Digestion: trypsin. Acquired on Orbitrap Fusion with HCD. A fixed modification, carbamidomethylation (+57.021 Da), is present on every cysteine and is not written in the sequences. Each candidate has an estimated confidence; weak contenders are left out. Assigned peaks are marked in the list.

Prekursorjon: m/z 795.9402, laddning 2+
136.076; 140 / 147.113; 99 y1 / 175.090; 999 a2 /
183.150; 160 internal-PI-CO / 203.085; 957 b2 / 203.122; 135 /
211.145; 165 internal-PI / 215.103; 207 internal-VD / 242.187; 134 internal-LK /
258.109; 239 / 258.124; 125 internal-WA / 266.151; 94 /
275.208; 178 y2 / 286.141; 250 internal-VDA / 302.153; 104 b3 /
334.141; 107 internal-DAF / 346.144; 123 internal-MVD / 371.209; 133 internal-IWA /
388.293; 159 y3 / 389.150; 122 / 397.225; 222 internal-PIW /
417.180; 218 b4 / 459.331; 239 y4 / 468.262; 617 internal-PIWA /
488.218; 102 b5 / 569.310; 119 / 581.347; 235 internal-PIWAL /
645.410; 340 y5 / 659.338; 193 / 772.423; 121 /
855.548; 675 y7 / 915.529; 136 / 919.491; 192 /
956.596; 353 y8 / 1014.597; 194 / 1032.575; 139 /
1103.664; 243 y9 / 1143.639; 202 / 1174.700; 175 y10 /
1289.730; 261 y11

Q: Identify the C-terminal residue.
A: Lysine (K).

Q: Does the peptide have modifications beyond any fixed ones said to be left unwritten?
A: None to report.

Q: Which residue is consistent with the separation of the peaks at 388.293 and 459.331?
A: A difference of 71.038 is observed; it matches alanine (A), residue mass 71.037.

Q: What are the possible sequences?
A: AMVDAFTPIWALKK - almost certain, 99%

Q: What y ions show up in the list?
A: y1, y2, y3, y4, y5, y7, y8, y9, y10 and y11.

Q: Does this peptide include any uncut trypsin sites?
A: No cut occurred after K13, so the count is 1.